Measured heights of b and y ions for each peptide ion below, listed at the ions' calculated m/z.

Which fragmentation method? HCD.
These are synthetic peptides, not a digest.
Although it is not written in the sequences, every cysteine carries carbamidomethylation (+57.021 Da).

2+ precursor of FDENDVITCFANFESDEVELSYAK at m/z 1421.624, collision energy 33
147.113 17 y1
218.150 35 y2
263.103 37 b2
381.213 35 y3
392.145 28 b3
468.245 83 y4
506.188 22 b4
581.329 56 y5
621.215 100 b5
710.372 69 y6
720.284 37 b6
809.440 34 y7
833.368 13 b7
934.415 4 b8
938.483 33 y8
1053.510 27 y9
1094.446 5 b9
1140.542 48 y10
1269.584 33 y11
1416.653 31 y12
1530.696 36 y13
1601.733 40 y14
1748.801 21 y15
1908.832 12 y16

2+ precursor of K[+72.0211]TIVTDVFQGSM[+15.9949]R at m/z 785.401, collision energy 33
175.119 21 y1
302.171 75 b2
322.154 2 y2
409.186 3 y3
415.255 89 b3
466.208 19 y4
514.324 12 b4
594.266 11 y5
615.371 2 b5
730.398 4 b6
741.335 35 y6
829.467 5 b7
840.403 27 y7
955.430 35 y8
976.535 5 b8
1056.478 100 y9
1155.546 60 y10
1268.630 44 y11
1369.678 12 y12

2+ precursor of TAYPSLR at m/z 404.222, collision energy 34
173.092 25 b2
175.119 58 y1
236.648 19 y4++
288.203 4 y2
318.179 2 y5++
375.235 20 y3
472.288 100 y4
635.351 39 y5
706.388 8 y6

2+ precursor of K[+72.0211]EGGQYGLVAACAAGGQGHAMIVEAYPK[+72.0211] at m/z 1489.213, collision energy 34
219.134 21 y1
316.187 100 y2
330.166 8 b2
387.187 5 b3
444.209 4 b4
479.250 14 y3
572.267 3 b5
735.331 4 b6
905.436 5 b8
1004.505 6 b9
1296.123 7 y25++
1472.720 15 y13

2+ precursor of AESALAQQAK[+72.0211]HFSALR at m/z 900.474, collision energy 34
175.119 44 y1
201.087 28 b2
288.119 28 b3
288.203 8 y2
359.156 27 b4
359.240 8 y3
446.272 34 y4
472.240 18 b5
543.277 12 b6
565.309 4 y9++
593.341 32 y5
629.339 5 y10++
664.857 20 y11++
671.336 4 b7
721.399 12 y12++
730.399 55 y6
756.918 8 y13++
799.394 4 b8
800.434 10 y14++
864.955 4 y15++
870.432 5 b9
930.516 45 y7
1001.553 73 y8
1129.611 82 y9
1207.607 8 b11
1257.670 80 y10
1328.707 100 y11
1354.675 5 b12
1441.791 24 y12
1512.828 6 y13
1599.860 6 y14
1625.828 3 b15

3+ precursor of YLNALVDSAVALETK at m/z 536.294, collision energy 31
147.113 23 y1
248.160 60 y2
277.155 14 b2
377.203 13 y3
391.198 17 b3
409.735 2 y8++
462.235 63 b4
490.287 54 y4
561.324 100 y5
575.319 41 b5
660.393 58 y6
674.387 8 b6
731.430 26 y7
789.414 4 b7
818.462 13 y8
876.446 4 b8
933.489 6 y9
947.483 10 b9
1032.557 5 y10
1145.641 1 y11

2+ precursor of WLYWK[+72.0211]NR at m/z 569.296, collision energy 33
175.119 9 y1
289.162 7 y2
300.171 14 b2
338.182 2 y4++
419.714 1 y5++
463.234 2 b3
489.278 20 y3
675.357 37 y4
838.421 100 y5
951.505 27 y6

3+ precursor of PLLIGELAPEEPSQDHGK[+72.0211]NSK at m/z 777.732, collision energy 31
147.113 62 y1
211.144 100 b2
234.145 8 y2
324.228 85 b3
348.188 16 y3
371.696 2 y6++
429.209 4 y7++
437.312 11 b4
494.334 3 b5
585.281 29 y10++
605.325 21 y5
623.376 18 b6
649.802 9 y11++
714.323 10 y12++
736.460 3 b7
742.384 37 y6
762.850 79 y13++
798.368 22 y14++
807.497 11 b8
854.910 6 y15++
857.411 9 y7
892.447 13 b17++
919.432 7 y16++
947.943 9 y17++
985.470 10 y8
992.505 1 b18++
1004.485 8 y18++
1033.593 2 b10
1061.027 3 y19++
1072.502 6 y9
1093.042 2 b20++
1162.635 7 b11
1169.555 41 y10
1427.640 3 y12
1524.693 32 y13
1595.730 2 y14
1708.814 1 y15